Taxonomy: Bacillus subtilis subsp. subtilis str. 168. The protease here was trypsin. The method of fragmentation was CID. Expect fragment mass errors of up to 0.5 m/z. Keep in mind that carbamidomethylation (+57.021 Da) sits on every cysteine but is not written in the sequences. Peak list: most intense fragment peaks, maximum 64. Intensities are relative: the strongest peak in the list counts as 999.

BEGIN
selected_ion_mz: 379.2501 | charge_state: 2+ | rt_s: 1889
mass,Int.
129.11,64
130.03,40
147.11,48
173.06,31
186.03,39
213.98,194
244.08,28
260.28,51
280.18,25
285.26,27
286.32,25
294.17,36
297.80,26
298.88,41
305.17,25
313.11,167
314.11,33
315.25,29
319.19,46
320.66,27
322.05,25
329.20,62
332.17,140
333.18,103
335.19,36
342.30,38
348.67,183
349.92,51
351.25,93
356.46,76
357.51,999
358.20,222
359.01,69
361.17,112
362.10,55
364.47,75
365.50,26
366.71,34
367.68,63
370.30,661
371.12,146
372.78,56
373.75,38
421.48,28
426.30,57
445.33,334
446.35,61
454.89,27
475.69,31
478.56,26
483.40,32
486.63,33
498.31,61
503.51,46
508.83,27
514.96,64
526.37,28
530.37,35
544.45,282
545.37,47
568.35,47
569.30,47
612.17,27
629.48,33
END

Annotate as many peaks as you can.
147.11 y1; 186.03 a2; 213.98 b2; 285.26 a3; 313.11 b3; 332.17 y3; 370.30 precursor-H2O^2; 426.30 b4; 445.33 y4; 446.35 y4 13C; 483.40 b5; 544.45 y5; 545.37 y5 13C

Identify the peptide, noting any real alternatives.
[Carbamyl]-GIVIGKK
Certainty: 0.90

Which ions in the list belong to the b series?
b2, b3, b4 and b5.